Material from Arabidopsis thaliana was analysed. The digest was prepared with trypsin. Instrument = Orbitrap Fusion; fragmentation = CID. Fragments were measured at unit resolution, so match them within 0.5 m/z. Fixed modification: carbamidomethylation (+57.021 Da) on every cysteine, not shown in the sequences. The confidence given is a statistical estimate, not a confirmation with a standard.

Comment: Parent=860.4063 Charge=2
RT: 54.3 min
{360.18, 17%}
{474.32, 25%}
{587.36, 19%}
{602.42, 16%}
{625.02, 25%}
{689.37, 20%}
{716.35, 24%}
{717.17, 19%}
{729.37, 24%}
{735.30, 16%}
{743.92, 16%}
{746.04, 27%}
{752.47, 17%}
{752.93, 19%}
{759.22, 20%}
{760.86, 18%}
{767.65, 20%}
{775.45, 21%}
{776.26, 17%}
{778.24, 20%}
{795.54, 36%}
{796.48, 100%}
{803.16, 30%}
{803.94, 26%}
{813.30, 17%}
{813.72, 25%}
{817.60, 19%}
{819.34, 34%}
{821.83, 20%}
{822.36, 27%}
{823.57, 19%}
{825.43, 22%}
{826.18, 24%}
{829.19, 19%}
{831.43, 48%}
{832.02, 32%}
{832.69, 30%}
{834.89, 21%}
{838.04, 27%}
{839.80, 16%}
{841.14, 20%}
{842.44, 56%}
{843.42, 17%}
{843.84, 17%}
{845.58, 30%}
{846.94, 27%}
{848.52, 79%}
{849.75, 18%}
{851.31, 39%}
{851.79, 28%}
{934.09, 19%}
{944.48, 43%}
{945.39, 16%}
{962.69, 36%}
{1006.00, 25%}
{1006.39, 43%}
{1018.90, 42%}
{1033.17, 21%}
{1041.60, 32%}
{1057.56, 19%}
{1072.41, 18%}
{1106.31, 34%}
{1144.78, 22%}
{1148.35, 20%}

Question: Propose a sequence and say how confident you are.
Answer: SEACQSLLDELNNAR, 0.99

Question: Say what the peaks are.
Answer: 360.18 (y_3), 474.32 (y_4), 587.36 (y_5), 716.35 (y_6), 752.47 (y_13^2+), 759.22 (b_7-NH3), 831.43 (y_7), 851.31 (precursor-H2O^2+), 944.48 (y_8), 945.39 (y_8 iso1), 1057.56 (y_9), 1144.78 (y_10)